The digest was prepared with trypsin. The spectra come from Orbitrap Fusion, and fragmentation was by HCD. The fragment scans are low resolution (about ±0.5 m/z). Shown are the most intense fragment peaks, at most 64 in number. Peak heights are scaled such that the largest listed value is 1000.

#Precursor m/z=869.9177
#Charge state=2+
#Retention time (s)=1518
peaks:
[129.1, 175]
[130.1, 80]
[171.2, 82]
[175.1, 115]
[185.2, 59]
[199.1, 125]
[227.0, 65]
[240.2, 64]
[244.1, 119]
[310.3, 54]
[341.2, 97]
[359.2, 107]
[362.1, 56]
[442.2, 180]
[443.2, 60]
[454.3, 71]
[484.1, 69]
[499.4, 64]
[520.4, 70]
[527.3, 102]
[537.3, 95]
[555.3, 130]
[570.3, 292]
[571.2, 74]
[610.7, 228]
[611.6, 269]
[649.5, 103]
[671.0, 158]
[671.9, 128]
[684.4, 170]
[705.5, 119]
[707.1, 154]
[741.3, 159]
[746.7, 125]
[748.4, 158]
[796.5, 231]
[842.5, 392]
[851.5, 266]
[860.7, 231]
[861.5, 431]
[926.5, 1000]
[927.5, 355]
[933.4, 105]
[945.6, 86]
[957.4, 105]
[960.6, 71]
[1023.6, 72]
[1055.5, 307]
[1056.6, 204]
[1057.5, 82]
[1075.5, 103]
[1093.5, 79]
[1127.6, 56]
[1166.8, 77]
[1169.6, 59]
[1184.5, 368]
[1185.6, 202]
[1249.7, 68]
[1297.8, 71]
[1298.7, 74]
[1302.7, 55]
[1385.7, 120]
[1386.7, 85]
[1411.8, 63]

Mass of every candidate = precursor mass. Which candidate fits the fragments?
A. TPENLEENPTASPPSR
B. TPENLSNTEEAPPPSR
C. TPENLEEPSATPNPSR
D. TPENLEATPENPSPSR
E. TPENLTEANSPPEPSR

Option C: TPENLEEPSATPNPSR. Ion types: b and y; matched: 13 for A, 9 for B, 15 for C, 11 for D and 10 for E.

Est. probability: 99%
Fragment annotation: y1 at 175.1 | y3 at 359.2 | y5 at 570.3 | y9 at 926.5 | y10 at 1055.5 | y11 at 1184.5 | y12 at 1297.8 | y12 2+ at 649.5 | y13 at 1411.8 | b2 at 199.1 | b4 at 442.2 | b5 at 555.3 | b6 at 684.4 | b11 at 1169.6 | y2-H2O at 244.1 | y3-H2O at 341.2 | b3-H2O at 310.3 | b5-H2O at 537.3 | b7-NH3 at 796.5 | b12-NH3 at 1249.7 | a2 at 171.2 | a5 at 527.3 | b4 isotope at 443.2 | y5 isotope at 571.2 | y9 isotope at 927.5 | y10 isotope at 1056.6 | y11 isotope at 1185.6